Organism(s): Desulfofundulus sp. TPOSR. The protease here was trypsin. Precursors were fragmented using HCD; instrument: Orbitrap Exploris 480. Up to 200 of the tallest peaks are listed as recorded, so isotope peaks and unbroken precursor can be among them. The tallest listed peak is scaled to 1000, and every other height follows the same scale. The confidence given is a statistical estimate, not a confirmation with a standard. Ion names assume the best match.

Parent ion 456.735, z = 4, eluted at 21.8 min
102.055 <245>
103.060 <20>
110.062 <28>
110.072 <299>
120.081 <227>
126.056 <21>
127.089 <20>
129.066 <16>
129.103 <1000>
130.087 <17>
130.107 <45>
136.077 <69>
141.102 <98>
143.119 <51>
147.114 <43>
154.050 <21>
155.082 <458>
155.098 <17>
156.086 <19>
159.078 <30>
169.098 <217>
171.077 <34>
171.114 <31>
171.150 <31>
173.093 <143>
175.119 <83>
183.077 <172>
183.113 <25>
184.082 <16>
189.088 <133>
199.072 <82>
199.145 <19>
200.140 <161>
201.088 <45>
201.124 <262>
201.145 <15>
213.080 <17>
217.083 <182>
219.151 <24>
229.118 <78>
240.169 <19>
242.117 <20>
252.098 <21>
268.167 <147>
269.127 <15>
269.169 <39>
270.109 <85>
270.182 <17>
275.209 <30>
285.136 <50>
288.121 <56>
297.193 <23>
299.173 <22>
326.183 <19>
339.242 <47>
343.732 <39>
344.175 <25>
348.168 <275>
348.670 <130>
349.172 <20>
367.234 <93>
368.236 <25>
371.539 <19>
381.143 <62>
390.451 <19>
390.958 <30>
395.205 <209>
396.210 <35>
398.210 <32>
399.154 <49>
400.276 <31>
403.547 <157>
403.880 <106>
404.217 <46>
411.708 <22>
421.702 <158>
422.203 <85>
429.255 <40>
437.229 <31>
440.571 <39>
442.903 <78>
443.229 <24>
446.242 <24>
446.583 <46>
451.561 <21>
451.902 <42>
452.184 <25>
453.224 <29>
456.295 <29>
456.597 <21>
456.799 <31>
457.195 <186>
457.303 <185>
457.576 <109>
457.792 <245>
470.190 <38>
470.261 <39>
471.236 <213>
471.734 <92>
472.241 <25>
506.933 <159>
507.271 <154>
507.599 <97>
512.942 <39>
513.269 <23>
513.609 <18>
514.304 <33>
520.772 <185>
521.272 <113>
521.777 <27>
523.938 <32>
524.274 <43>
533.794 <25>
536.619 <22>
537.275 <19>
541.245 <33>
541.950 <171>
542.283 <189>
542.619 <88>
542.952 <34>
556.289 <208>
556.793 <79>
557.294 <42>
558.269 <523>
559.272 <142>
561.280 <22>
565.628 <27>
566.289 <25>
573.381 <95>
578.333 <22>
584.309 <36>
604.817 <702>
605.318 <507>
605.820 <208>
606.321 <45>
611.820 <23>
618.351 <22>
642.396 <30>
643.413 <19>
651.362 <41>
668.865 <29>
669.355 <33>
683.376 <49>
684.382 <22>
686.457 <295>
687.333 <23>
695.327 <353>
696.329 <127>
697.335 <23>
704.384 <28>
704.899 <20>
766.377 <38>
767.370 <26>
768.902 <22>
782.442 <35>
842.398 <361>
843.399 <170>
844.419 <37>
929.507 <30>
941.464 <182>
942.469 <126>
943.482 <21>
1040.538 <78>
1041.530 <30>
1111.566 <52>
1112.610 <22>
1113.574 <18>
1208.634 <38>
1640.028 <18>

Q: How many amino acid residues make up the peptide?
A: The peptide is 16 residues long.

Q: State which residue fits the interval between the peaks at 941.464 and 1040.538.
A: Gap: 99.074 | Match: valine (V) | Residue mass: 99.068

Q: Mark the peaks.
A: y1 +R = 175.119; y3 +GY = 395.205; y4 +Y = 558.269; y5 +H = 695.327; y5²⁺ = 348.168; y6 +F = 842.398; y6²⁺ = 421.702; y7 +V = 941.464; y7²⁺ = 471.236; y8 +V = 1040.538; y8²⁺ = 520.772; y9 +A = 1111.566; y9²⁺ = 556.289; y10 +P = 1208.634; y10²⁺ = 604.817; y10³⁺ = 403.547; y11²⁺ +K = 668.865; y11³⁺ = 446.242; y12²⁺ +A = 704.384; y13²⁺ +E = 768.902; y13³⁺ = 512.942; y14³⁺ +S = 541.950; y15³⁺ +A = 565.628; b2 +EA = 201.088; b3 +S = 288.121; y4-NH3 = 541.245; b2-H2O = 183.077; b3-H2O = 270.109; b4-H2O = 399.154; b5-H2O = 470.190; b8-H2O = 766.377; a1 = 102.055; a2 = 173.093; int(PA-CO) = 141.102; int(AV-CO) = 143.119; int(AS) = 159.078; int(PA) = 169.098; int(AV) = 171.114; int(VV-CO) = 171.150; int(SE-CO) = 189.088; int(SE-H2O) = 199.072; int(VV) = 199.145; int(AK) = 200.140; int(SE) = 217.083; int(PAV) = 268.167; int(AVV) = 270.182; int(FH) = 285.136; int(AKP) = 297.193; int(PAVV) = 367.234; int(PAVVF) = 514.304; int(PAVVFH) = 651.362; imm. H = 110.072; imm. F = 120.081; imm. Y = 136.077; a1 M+1 = 103.060; b2-H2O M+1 = 184.082; int(AK) M+1 = 201.145; int(PAV) M+1 = 269.169; y5²⁺ M+1 = 348.670; y5²⁺ M+2 = 349.172; int(PAVV) M+1 = 368.236; y3 M+1 = 396.210; y10³⁺ M+1 = 403.880; y10³⁺ M+2 = 404.217; y6²⁺ M+1 = 422.203; y7²⁺ M+1 = 471.734; y8²⁺ M+1 = 521.272; y8²⁺ M+2 = 521.777; y14³⁺ M+1 = 542.283; y14³⁺ M+2 = 542.619; y14³⁺ M+3 = 542.952; y9²⁺ M+1 = 556.793; y9²⁺ M+2 = 557.294; y4 M+1 = 559.272; y10²⁺ M+1 = 605.318; y10²⁺ M+2 = 605.820; y10²⁺ M+3 = 606.321; y5 M+1 = 696.329; y5 M+2 = 697.335; y6 M+1 = 843.399; y7 M+1 = 942.469

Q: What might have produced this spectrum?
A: EASEAKPAVVFHYGYR
Reliability: 99%
Runners-up: nothing close

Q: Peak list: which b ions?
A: b2 and b3.

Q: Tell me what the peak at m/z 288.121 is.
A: The peak at m/z 288.121 is the ion b3, which here means the first 3 residues (EAS), charge 1+.